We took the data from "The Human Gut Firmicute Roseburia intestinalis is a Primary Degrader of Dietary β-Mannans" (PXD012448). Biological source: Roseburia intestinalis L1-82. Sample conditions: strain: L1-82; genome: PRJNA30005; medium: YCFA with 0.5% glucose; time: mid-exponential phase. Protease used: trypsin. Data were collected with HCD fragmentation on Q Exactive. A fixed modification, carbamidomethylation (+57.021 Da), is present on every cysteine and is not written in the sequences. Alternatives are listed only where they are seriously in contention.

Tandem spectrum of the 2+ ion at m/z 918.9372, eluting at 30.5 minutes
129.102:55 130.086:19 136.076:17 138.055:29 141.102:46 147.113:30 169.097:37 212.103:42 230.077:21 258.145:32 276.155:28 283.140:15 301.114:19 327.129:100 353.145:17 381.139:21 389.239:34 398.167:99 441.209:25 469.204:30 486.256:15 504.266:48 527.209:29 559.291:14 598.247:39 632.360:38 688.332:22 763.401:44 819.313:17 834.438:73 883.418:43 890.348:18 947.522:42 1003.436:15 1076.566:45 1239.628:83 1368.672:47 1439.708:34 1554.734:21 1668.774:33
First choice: APNDAEYEIAMKDLEK
Est. probability: 99%
Other possibilities: nothing close
Mass error: -0.7 ppm; Intensity explained: 93%; Bonds covered: 15 of 15; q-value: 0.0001; Protein: Transketolase 1 (tktA, C7GFA3); Location: 255-270; Protein's organism: Roseburia intestinalis; Observed mass: 1835.860 Da
Annotated peaks: 129.102 (y1-H2O), 130.086 (y1-NH3), 136.076 (imm(Y)), 141.102 (a2), 147.113 (y1), 169.097 (b2), 212.103 (internal PN), 230.077 (internal ND), 258.145 (y2-H2O), 276.155 (y2), 283.140 (b3), 301.114 (internal NDA), 327.129 (internal PND), 381.139 (b4-NH3), 389.239 (y3), 398.167 (b4), 441.209 (a5), 469.204 (b5), 486.256 (y4-H2O), 504.266 (y4), 527.209 (internal PNDAE), 598.247 (b6), 632.360 (y5), 763.401 (y6), 834.438 (y7), 883.418 (y15++), 890.348 (b8), 947.522 (y8), 1003.436 (b9), 1076.566 (y9), 1239.628 (y10), 1368.672 (y11), 1439.708 (y12), 1554.734 (y13), 1668.774 (y14)